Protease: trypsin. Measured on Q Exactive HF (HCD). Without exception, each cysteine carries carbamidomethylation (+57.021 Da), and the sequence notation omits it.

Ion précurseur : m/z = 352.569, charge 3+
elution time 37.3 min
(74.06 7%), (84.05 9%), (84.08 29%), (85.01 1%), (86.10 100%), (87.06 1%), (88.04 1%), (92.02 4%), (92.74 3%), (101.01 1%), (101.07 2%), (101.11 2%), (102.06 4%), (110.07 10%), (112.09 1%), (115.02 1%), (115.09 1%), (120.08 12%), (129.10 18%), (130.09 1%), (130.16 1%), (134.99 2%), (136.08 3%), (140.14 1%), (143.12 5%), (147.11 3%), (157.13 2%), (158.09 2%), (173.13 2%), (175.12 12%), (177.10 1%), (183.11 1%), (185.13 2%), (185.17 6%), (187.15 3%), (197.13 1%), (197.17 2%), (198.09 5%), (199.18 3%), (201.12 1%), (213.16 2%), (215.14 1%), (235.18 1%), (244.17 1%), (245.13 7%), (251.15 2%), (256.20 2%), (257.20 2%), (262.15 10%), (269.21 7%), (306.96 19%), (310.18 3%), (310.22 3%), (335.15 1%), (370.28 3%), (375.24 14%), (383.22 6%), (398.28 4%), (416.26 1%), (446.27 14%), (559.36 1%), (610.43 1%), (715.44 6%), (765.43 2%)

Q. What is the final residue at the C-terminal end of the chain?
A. Arginine (R).

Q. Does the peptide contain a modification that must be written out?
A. Modifications to report: none.

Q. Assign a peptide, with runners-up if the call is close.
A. VLKGVIALSR
Posterior probability: 0.99

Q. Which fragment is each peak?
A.
y1 +R 175.12
y2 +S 262.15
y3 +L 375.24
y4 +A 446.27
y5 +I 559.36
y7 +GV 715.44
b2 +VL 213.16
b4 +KG 398.28
b6 +VI 610.43
y1-NH3 158.09
y2-NH3 245.13
a2 185.17
a4 370.28
IA-CO internal 157.13
LS-CO internal 173.13
LS-H2O internal 183.11
IA internal 185.13
LS internal 201.12
imm. K-NH3 84.08
imm. L/I 86.10
imm. K 101.11
imm. R-NH3 112.09

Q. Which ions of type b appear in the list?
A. b2, b4 and b6.

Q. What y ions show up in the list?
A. y1, y2, y3, y4, y5 and y7.